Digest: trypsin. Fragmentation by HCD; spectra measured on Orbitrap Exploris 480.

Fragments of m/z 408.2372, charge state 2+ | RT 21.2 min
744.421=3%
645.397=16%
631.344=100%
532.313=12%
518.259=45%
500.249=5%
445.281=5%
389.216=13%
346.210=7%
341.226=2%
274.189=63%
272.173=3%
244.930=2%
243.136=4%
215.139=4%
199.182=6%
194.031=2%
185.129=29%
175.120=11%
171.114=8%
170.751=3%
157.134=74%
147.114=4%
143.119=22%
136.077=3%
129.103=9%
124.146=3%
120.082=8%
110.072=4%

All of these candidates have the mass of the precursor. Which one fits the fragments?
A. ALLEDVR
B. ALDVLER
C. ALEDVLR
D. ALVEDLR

Option A.

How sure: secure, 99%
Ion assignments: 157.13 -> a2 | 175.12 -> y1 | 185.13 -> b2 | 215.14 -> int. LE-CO | 243.14 -> int. LE | 274.19 -> y2 | 389.22 -> y3 | 500.25 -> y4-H2O | 518.26 -> y4 | 631.34 -> y5
Probable second peptide in the scan: GILSVAGAK (2+), giving 147.11 -> y1 | 171.11 -> b2 | 346.21 -> y4 | 445.28 -> y5 | 532.31 -> y6 | 645.40 -> y7